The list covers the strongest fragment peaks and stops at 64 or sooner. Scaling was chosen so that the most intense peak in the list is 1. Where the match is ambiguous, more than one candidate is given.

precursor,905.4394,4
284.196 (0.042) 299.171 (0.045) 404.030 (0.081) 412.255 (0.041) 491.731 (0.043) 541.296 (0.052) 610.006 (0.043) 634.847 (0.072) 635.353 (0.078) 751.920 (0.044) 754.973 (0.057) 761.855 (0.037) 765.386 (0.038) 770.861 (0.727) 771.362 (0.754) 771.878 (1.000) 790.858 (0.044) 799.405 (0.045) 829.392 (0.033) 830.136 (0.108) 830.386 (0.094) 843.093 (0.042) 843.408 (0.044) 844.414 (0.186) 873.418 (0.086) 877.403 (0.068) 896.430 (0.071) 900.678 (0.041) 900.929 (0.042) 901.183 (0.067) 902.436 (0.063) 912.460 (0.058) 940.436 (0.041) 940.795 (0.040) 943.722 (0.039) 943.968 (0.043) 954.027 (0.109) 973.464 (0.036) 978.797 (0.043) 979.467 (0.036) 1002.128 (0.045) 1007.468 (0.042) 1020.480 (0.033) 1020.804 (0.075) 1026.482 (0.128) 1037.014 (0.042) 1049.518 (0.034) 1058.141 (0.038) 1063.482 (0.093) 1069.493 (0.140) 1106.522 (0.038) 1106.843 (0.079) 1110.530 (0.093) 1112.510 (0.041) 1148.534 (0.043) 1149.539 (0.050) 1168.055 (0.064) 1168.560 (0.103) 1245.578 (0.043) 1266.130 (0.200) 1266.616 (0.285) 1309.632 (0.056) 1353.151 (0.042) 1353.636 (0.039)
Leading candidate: LGLQEGSNNSSPVDFVNNKRTDLSSEHFSHSSK at M+1 (prob. 0.90)
Modified residues: none; Bond coverage: 14 of 32; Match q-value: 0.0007; Precursor neutral mass: 3617.728 Da (M+1 peak); Order taken from the database: L1-L3, S7-N8, P12-V13, V16-N18, K19-D22, L23-E26, H27-K33
Fragment ions: 1266.130 is y22++, 844.414 is y22+++, 1069.493 is y29+++, 1026.482 is y28+++, 1168.560 is y20++ 13C, 1110.530 is y19++, 873.418 is y15++, 901.183 is parent-NH3++++ 13C, 1168.055 is y20++, 902.436 is y24+++, 1309.632 is y23++, 541.296 is b5, 799.405 is b8, 299.171 is internal GLQ, 1245.578 is y11, 900.929 is parent-NH3++++, 1353.151 is y24++, 1037.014 is y18++, 284.196 is b3, 1007.468 is y27+++, 900.678 is parent-H2O++++, 940.436 is y25+++, 412.255 is b4, 829.392 is y7

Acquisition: Organisms in this study: Homo sapiens and Mus musculus. Protein digestion was performed with trypsin. Instrument of acquisition: Q Exactive.